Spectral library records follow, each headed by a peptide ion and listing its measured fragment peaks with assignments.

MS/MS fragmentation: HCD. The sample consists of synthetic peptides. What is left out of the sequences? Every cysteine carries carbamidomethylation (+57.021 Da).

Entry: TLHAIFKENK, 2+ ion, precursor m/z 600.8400
<pre>
129.101/4.9% y1-H2O
140.070/2.4%
147.111/3.3% y1
171.147/3.4%
187.144/3.1% a2
198.134/2.0%
199.143/3.2%
215.137/2.2% b2
243.144/3.1% y2-H2O
244.039/1.6%
261.156/9.4% y2
341.846/1.4%
352.198/9.7% b3
387.269/3.6%
397.495/1.7%
423.231/5.9% b4
428.716/2.1%
428.928/2.1%
451.816/1.9%
470.741/3.4%
484.765/3.3% y8-H2O++
485.261/5.0% y8-NH3++
492.237/3.7%
493.696/2.4%
493.775/54.3% y8++
500.743/3.1%
501.248/23.8%
501.752/27.4%
515.224/2.5%
527.783/4.0% b9++
536.316/5.4% b5
536.787/6.5%
544.281/1.9%
554.772/2.2%
558.220/2.1%
561.303/2.0%
563.782/3.1%
568.288/32.4%
569.282/7.2%
571.765/1.9%
572.784/3.2%
573.307/100.0%
574.318/2.8%
578.273/2.2%
578.815/5.3%
579.266/7.4%
582.791/2.2%
583.314/4.8%
585.767/2.1%
591.311/13.9%
591.529/2.2%
591.819/27.2%
592.337/29.0%
592.815/3.2%
594.907/1.8%
595.791/3.1%
596.027/2.2%
613.032/2.0%
665.360/7.6% y5
674.687/1.9%
683.385/2.7% b6
699.332/2.4%
728.284/2.0%
740.544/1.9%
758.344/2.0%
759.352/2.2%
778.442/5.6% y6
813.294/3.1%
831.457/2.3% y7-H2O
831.624/2.3%
849.476/11.0% y7
921.520/3.2%
939.370/3.4%
940.504/6.0% b8
986.530/5.0% y8
996.458/1.9%
1001.478/4.0%
1014.580/2.4%
1054.560/2.3% b9
1072.547/2.6%
</pre>
Match confidence: very strong, 99%

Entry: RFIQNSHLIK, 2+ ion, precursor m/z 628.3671
<pre>
110.071/1.8% imm. H
129.103/6.3% y1-H2O
130.086/1.8% y1-NH3
147.113/8.6% y1
147.428/1.3%
242.186/3.1% y2-H2O
260.197/22.3% y2
277.897/1.0%
281.219/1.1%
373.281/9.1% y3
417.260/1.0% b3
428.232/8.5%
433.224/3.4% b7-H2O++
442.230/49.1% b7++
461.192/1.1%
484.774/10.5%
490.262/2.3% b8-NH3++
498.772/100.0% b8++
510.341/2.6% y4
541.317/14.0% y9-H2O++
543.265/1.8%
545.325/1.3% b4
546.804/1.6% b9-NH3++
555.314/81.7% b9++
560.751/1.2%
563.827/1.0%
564.320/9.0%
573.805/1.8%
574.293/5.0%
575.283/1.1%
579.304/1.1%
596.317/1.3%
597.372/1.3% y5
598.841/2.1%
599.833/1.2%
600.809/2.3%
601.802/1.1%
604.354/1.0%
604.856/1.2%
609.811/1.1%
610.358/1.4%
610.818/1.1%
611.330/2.5%
618.772/4.0%
619.309/2.9%
619.363/29.8% precursor-H2O++
619.860/38.7% precursor-NH3++
620.272/1.1%
659.363/1.5% b5
662.370/1.0%
698.765/1.0%
702.026/1.1%
711.415/1.9% y6
746.394/5.4% b6
830.178/1.0%
831.041/1.1%
836.315/1.3%
839.470/1.2% y7
855.452/1.5%
875.968/1.1%
883.014/1.1%
883.453/14.8% b7
891.780/1.1%
967.869/1.2%
968.536/2.1% a8
982.447/1.4%
996.538/24.7% b8
1099.626/1.7% y9
1109.619/7.6% b9
1140.079/1.1%
1163.587/1.0%
1196.694/1.7%
1221.396/1.0%
</pre>
Match confidence: very strong, 99%

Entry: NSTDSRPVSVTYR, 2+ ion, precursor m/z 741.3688
<pre>
108.683/1.1%
112.086/4.9% imm. R-NH3
113.071/1.3%
113.191/1.2%
115.087/5.8%
116.070/2.6%
125.519/1.4%
129.102/1.3%
136.076/16.7% imm. Y
157.060/5.7%
157.108/2.6% y1-H2O
158.092/7.9% y1-NH3
169.133/4.0%
174.087/10.3% a2
175.119/40.5% y1
176.192/3.1%
178.701/3.1%
189.088/2.8% ST internal
202.081/11.8% b2
206.092/5.1%
220.530/2.4%
227.114/13.9%
237.122/9.2%
244.139/6.9% SR internal
257.039/2.5%
265.121/2.9%
267.105/3.1%
273.942/2.5%
285.118/2.9% b3-H2O
286.103/3.8% b3-NH3
321.155/12.5% y2-NH3
338.182/6.7% y2
371.979/2.5%
411.227/5.3% y7++
422.203/6.9% y3-NH3
439.225/5.7% y3
443.183/2.9%
480.766/6.3% y8-NH3++
482.501/2.6%
489.276/4.5% y8++
510.780/8.9%
523.788/4.0% y9-H2O++
527.295/2.7%
532.701/3.6%
532.795/100.0% y9++
538.298/4.8% y4
590.310/4.8% y10++
609.242/2.9%
625.327/12.3% y5
626.342/3.2%
633.285/3.7%
643.280/3.5% b6-H2O
644.260/5.3% b6-NH3
661.289/9.6% b6
704.955/2.9%
710.847/3.0%
719.362/13.0%
723.349/2.7%
723.853/4.0%
724.383/7.2%
726.371/5.4%
732.362/15.4% precursor-H2O++
732.858/40.9% precursor-NH3++
777.437/4.5%
803.446/4.1% y7-H2O
821.450/87.5% y7
857.414/5.7% b8
862.473/6.0%
944.443/6.3% b9
960.516/3.2% y8-NH3
998.495/2.7%
1015.513/9.9% a10
1043.511/5.1% b10
1047.562/9.1% y9-NH3
1100.537/4.1%
1116.555/4.8%
1126.537/5.1% b11-H2O
1144.554/8.5% b11
1162.579/10.5% y10-NH3
1163.566/3.0%
1263.624/9.2% y11-NH3
1279.629/10.6% a12
1307.627/4.9% b12
1325.619/3.3%
1421.808/2.6%
</pre>
Match confidence: very strong, 99%

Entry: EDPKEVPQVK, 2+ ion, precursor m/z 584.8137
<pre>
129.102/1.5% y1-H2O
147.113/1.9% y1
226.155/3.1% PK internal
245.077/1.1% b2
246.182/1.3% y2
414.254/1.1% y7++
454.267/1.7% y4-NH3
462.780/100.0% y8++
471.293/5.3% y4
520.293/2.4% y9++
570.362/2.7% y5
575.810/46.7% precursor-H2O++
680.325/1.2% b6-H2O
698.336/1.3% b6
699.404/4.7% y6
924.550/1.5% y8
</pre>
Match confidence: very strong, 99%

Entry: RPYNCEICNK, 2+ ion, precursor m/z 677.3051
<pre>
129.102/22.3% y1-H2O
130.086/3.2% y1-NH3
133.043/4.7% imm. C(cam)
147.113/10.9% y1
157.109/5.5%
178.207/1.1%
209.091/1.3%
226.118/6.6%
243.145/2.3% y2-H2O
244.129/8.1% y2-NH3
254.162/5.8% b2
254.175/1.1%
261.155/22.7% y2
275.081/2.9% NC internal
276.064/3.6%
279.897/1.2%
286.822/1.1%
294.275/1.2%
307.528/1.1%
333.364/1.1%
365.168/1.6%
366.176/1.2%
366.716/1.4%
377.348/1.1%
386.148/4.9%
396.678/1.5%
403.174/1.3% y6-H2O++
404.159/10.0% y3-NH3
410.674/4.6% b6++
417.225/3.2% b3
421.186/24.6% y3
453.220/1.3%
453.716/1.5%
467.217/4.6% b7++
488.961/1.2%
496.836/1.2%
501.726/3.0%
514.266/1.2%
519.287/1.2%
531.266/2.7% b4
533.233/1.9%
534.270/15.3% y4
547.231/5.2% b8++
559.247/1.2%
599.258/2.0% y9++
603.720/1.1%
604.254/2.8% b9++
615.814/1.2%
622.795/1.8%
623.240/1.2%
623.296/2.6%
628.613/1.3%
631.803/10.6%
647.782/9.0%
654.792/1.7%
659.295/1.3%
659.787/7.7%
661.574/1.4%
663.310/1.3% y5
668.301/50.5% precursor-H2O++
668.796/100.0% precursor-NH3++
682.330/1.6%
691.299/3.6% b5
709.295/1.4%
756.291/1.2%
792.341/2.5% a6
820.341/28.9% b6
820.410/1.0%
823.344/1.5% y6
905.434/5.0% a7
915.422/1.3% b7-H2O
915.647/1.2%
916.402/3.3% b7-NH3
918.205/1.6%
919.234/1.2%
921.078/1.4%
933.425/51.9% b7
933.533/2.0%
937.382/2.0% y7
959.721/1.2%
973.357/1.1%
1002.447/4.5%
1065.456/2.6% a8
1082.179/1.1%
1093.456/29.8% b8
1100.452/3.5% y8
1110.482/1.9%
1179.490/1.3% y9-H2O
1180.511/1.2%
1197.496/6.8% y9
1207.500/17.0% b9
1208.492/23.7%
1211.763/1.3%
1225.500/5.9%
1294.555/1.4%
1295.570/2.1%
</pre>
Match confidence: very strong, 99%